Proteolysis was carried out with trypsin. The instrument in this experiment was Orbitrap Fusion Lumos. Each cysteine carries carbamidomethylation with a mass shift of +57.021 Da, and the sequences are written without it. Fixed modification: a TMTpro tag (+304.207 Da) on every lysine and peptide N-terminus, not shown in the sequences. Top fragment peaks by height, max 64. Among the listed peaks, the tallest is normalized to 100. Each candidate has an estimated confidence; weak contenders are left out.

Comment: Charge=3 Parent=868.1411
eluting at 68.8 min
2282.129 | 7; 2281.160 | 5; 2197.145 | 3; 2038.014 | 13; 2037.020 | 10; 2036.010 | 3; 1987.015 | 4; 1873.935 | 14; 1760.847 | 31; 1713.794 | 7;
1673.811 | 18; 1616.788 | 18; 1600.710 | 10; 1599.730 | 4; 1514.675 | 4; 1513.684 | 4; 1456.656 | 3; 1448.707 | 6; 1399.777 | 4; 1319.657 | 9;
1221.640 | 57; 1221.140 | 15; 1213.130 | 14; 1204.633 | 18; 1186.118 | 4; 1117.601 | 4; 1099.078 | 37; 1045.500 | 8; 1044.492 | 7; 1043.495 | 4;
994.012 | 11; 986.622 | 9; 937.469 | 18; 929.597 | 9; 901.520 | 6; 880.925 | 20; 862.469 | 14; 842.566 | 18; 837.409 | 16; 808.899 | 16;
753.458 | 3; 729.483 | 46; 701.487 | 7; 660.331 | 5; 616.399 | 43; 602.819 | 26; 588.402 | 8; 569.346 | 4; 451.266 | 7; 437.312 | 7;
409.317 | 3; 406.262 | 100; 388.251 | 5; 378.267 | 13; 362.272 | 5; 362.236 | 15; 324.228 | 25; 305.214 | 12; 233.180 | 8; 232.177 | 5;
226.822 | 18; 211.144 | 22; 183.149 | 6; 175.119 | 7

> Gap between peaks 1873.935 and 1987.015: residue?
Here the gap is 113.080, a match for leucine or isoleucine (L/I) with its residue mass of 113.084.

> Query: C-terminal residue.
The residue is arginine (R).

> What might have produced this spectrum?
1. TPLIISGPAEDSSEMYKR [99%]

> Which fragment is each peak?
y1 +R = 175.119 | y4 +MYK = 901.520 | y4++ = 451.266 | y6 +SE = 1117.601 | y7 +S = 1204.633 | y7++ = 602.819 | y8 +D = 1319.657 | y8++ = 660.331 | y9 +E = 1448.707 | y11 +PA = 1616.788 | y11++ = 808.899 | y12 +G = 1673.811 | y12++ = 837.409 | y13 +S = 1760.847 | y13++ = 880.925 | y14 +I = 1873.935 | y14++ = 937.469 | y15 +I = 1987.015 | y15++ = 994.012 | y17 +PL = 2197.145 | y17++ = 1099.078 | b1 +T = 406.262 | b3 +PL = 616.399 | b4 +I = 729.483 | b5 +I = 842.566 | b6 +S = 929.597 | b7 +G = 986.622 | y3-NH3 = 753.458 | a1 = 378.267 | a3 = 588.402 | a4 = 701.487 | p-NH3+++ = 862.469 | internal PL-CO = 183.149 | internal PL = 211.144 | internal PLI = 324.228 | internal PLII = 437.312 | tag ion = 305.214

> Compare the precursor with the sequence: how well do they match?
+1.7 ppm, based on a calculated m/z of 868.1396.

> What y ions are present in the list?
y1, y4, y6, y7, y8, y9, y11, y12, y13, y14, y15 and y17.

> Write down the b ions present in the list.
b1, b3, b4, b5, b6 and b7.